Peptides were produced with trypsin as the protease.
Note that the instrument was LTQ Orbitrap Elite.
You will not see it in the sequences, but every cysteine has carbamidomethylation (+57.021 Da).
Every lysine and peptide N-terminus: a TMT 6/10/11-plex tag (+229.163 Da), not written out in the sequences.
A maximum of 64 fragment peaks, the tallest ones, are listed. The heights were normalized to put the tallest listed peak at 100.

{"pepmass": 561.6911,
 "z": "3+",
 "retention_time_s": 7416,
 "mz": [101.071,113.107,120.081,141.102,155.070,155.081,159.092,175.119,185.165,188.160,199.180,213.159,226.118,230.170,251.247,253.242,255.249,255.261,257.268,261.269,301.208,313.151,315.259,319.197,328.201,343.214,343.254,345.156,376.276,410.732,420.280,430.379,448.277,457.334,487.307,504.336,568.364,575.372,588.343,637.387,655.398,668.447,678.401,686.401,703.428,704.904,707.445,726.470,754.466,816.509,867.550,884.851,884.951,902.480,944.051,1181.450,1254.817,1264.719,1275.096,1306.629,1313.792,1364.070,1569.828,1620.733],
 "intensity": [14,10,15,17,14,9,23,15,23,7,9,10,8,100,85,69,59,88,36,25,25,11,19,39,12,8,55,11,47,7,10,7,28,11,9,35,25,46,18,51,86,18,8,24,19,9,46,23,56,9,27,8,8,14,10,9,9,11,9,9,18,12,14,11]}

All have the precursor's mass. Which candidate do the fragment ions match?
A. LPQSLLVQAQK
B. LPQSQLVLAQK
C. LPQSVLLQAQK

(C)
Per candidate, the matched b and y ions number 7 for A, 6 for B and 10 for C.

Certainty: 99%
Fragment ions: 376.276: y1 +K, 504.336: y2 +Q, 575.372: y3 +A, 703.428: y4 +Q, 816.509: y5 +L, 343.254: b1 +L, 568.364: b3 +PQ, 655.398: b4 +S, 754.466: b5 +V, 867.550: b6 +L, 487.307: y2-NH3, 686.401: y4-NH3, 637.387: b4-H2O, 315.259: a1, 726.470: a5, 313.151: int PQS, 101.071: imm. Q, 230.170: whole tag